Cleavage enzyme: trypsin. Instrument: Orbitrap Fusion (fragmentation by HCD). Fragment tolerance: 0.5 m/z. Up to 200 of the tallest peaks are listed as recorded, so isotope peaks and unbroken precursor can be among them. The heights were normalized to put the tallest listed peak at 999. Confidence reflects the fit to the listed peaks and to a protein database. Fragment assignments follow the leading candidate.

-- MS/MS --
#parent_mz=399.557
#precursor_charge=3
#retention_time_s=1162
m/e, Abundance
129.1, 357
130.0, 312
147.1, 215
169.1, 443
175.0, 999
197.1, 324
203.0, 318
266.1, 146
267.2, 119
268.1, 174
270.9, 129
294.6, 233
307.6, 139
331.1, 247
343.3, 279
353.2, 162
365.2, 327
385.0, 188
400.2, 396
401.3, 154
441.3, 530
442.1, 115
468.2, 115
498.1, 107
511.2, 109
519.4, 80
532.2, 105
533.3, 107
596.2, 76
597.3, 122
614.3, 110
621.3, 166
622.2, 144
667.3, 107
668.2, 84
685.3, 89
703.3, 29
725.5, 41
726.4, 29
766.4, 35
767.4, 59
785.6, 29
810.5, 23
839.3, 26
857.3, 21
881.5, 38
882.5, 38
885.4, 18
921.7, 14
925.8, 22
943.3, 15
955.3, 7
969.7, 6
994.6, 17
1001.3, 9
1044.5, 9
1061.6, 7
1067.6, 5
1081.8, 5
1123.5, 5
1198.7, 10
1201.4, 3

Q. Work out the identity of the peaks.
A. 175.0 -> y1, 203.0 -> b2, 294.6 -> y8+++, 307.6 -> y5++, 331.1 -> y2, 343.3 -> y6++, 441.3 -> y8++, 498.1 -> y9++, 533.3 -> y10++, 596.2 -> y5-H2O, 597.3 -> y5-NH3, 614.3 -> y5, 667.3 -> y6-H2O, 685.3 -> y6, 766.4 -> y7-H2O, 767.4 -> y7-NH3, 881.5 -> y8, 994.6 -> y9

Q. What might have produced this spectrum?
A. MALPVAPADRR
Posterior probability: 99%

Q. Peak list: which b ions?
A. b2.

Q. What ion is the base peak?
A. The peak at m/z 175.0 comes from y1, that is, the last residue (R), charge 1+.

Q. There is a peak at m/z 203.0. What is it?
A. At m/z 203.0 the ion is b2, which denotes the first 2 residues (MA), charge 1+.